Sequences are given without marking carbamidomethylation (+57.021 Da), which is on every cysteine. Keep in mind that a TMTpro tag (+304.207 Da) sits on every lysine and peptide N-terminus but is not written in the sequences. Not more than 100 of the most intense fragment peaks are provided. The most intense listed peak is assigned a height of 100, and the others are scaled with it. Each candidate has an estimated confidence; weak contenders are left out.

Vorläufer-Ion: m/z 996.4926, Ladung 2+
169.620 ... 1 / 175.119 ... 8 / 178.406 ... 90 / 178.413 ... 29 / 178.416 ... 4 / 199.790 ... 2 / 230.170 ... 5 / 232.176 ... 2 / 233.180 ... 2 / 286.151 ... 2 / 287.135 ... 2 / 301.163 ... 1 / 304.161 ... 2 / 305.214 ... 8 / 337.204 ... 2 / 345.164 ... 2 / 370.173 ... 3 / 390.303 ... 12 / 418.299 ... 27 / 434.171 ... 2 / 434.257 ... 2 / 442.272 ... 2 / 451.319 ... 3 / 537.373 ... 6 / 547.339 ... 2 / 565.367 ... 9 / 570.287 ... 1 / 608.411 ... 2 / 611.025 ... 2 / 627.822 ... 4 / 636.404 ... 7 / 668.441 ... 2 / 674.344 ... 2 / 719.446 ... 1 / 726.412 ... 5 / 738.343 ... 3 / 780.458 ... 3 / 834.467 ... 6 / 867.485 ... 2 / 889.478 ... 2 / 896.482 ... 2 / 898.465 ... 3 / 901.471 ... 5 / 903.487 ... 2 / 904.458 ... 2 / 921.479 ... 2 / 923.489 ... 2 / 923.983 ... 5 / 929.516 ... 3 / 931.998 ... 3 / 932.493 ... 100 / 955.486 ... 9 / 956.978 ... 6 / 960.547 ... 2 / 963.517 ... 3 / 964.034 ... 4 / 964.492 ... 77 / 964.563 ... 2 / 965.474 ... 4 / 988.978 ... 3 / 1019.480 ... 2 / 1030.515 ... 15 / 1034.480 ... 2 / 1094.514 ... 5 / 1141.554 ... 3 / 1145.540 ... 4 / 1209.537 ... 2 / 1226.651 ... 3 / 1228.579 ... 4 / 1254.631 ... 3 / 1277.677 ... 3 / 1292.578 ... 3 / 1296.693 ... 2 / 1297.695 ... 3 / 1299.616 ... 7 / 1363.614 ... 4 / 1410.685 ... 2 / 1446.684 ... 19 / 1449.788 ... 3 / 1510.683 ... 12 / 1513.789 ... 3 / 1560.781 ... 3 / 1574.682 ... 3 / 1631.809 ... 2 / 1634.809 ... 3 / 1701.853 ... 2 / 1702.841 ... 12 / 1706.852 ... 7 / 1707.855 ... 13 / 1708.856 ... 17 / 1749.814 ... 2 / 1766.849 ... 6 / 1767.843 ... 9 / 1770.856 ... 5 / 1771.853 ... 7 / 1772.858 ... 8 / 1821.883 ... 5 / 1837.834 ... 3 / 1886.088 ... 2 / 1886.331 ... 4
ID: IFAM[+15.9949]DENLSSIM[+15.9949]ER
Probability: 90%
Mods: oxidation on M4 and oxidation on M12; Molecular formula: C78[13C]7H139N19[15N]2O29S2; Calculated monoisotopic mass: 1990.9665 Da; Intensity explained: 34%; Backbone bonds with an ion: 10 of 13; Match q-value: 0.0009; Taxon: Homo sapiens
Assigned peaks: 964.492 parent-CH4SO++, 418.299 b1+, 1030.515 y9-CH4SO+, 1510.683 y13-CH4SO+, 390.303 a1+, 565.367 b2+, 305.214 tag ion, 175.119 y1+, 636.404 b3+, 537.373 a2+, 834.467 b5-CH4SO+, 1094.514 y9+, 901.471 y8-CH4SO+, 1145.540 y10-CH4SO+, 1363.614 y12-CH4SO+, 965.474 y8+, 1292.578 y11-CH4SO+, 1277.677 b9-CH4SO+, 738.343 y6+, 1254.631 b8+, 1141.554 b7+, 898.465 b5+, 1574.682 y13+, 1209.537 y10+, 286.151 y2-H2O+, 674.344 y6-CH4SO+, 1410.685 b10-H2O+, 434.171 y3-NH3+, 608.411 a3+, 287.135 y2-NH3+, 304.161 y2+

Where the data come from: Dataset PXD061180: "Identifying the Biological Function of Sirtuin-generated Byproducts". The specimen is from Homo sapiens. Sample details: strain: HCT116; material: cell lysate; extract: soluble fraction after 48-58 °C heat gradient; multiplexed treatments: water control, O-acetyl-ADP-ribose, ADP-ribose, nicotinamide, NAD, AMP (1 mM each). Digestion was done with trypsin. Setup: Orbitrap Fusion Lumos, HCD.